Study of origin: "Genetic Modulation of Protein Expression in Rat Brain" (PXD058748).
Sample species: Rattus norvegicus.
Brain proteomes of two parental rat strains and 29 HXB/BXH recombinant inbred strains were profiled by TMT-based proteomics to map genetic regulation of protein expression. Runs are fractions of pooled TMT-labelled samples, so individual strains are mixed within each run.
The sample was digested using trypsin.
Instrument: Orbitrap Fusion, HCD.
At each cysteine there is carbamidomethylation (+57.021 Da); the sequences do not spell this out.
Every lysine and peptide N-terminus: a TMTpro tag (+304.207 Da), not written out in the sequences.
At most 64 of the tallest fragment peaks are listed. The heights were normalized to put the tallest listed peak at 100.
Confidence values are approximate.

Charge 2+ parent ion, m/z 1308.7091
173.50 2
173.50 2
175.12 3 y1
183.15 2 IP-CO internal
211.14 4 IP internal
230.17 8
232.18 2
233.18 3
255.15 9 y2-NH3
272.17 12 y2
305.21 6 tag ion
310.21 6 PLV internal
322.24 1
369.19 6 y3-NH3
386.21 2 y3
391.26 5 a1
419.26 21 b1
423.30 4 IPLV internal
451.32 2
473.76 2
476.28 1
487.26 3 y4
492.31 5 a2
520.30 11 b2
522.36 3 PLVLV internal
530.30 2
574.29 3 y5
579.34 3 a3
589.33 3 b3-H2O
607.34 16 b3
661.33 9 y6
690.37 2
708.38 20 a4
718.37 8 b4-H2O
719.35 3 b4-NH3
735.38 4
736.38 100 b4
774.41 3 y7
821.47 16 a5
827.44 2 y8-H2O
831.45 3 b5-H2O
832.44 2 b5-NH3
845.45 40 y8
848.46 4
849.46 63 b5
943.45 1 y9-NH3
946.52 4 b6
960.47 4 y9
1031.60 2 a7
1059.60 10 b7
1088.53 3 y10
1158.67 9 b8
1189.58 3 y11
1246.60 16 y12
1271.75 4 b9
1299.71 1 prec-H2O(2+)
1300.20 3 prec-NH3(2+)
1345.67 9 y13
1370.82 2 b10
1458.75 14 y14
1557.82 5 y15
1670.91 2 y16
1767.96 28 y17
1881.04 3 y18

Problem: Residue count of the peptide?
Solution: Residue count: 22.

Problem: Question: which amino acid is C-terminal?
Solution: Arginine (R).

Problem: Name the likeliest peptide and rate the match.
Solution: NTSEIPLVLVGTQDAISSTNPR
How sure: 0.99